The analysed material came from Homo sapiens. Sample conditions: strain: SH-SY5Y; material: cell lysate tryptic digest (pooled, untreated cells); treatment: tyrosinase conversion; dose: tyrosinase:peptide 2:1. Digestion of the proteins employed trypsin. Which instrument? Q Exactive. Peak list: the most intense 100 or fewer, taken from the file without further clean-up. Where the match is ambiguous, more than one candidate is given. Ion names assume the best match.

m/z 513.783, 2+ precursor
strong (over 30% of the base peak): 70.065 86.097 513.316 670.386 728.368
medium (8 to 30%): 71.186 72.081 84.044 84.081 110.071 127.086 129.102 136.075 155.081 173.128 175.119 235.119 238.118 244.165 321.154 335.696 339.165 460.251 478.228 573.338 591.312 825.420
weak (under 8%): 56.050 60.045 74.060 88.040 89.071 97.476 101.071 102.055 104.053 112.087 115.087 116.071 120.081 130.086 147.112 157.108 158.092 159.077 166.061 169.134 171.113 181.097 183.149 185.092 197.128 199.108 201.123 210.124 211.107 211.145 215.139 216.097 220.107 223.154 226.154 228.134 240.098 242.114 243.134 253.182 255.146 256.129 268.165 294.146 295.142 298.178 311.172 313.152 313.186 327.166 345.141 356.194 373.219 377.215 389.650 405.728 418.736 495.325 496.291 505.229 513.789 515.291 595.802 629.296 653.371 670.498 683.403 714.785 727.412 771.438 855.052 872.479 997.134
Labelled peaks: y(1) at 175.119 | y(3) at 373.219 | y(4) at 460.251 | y(5) at 573.338 | y(6) at 670.386 | y(6)(2+) at 335.696 | y(7) at 771.438 | y(8) at 872.479 | b(2) at 155.081 | b(3) at 256.129 | y(1)-H2O at 157.108 | y(1)-NH3 at 158.092 | y(3)-NH3 at 356.194 | y(7)-H2O(2+) at 377.215 | b(3)-H2O at 238.118 | b(4)-H2O at 339.165 | a(2) at 127.086 | a(3) at 228.134 | internal-PT-CO at 171.113 | internal-LS-CO at 173.128 | internal-PT-H2O at 181.097 | internal-PL-CO at 183.149 | internal-SP at 185.092 | internal-PT at 199.108 | internal-LS at 201.123 | internal-PL at 211.145 | internal-PLS at 298.178 | Imm-S at 60.045 | Imm-P at 70.065 | Imm-T at 74.060 | Imm-L/I at 86.097 | Imm-R-NH3 at 112.087
Peptide candidates:
#1 GPTTPLSPTR (confidence 0.99)
PTMs: none
Monoisotopic mass: 1025.5506 Da
Matched intensity: 46%
Cleavages seen: 7 of 9
From protein: Lamin-B1 (LMNB1, P20700)
Protein positions: 17-26
Observed mass: 1025.551 Da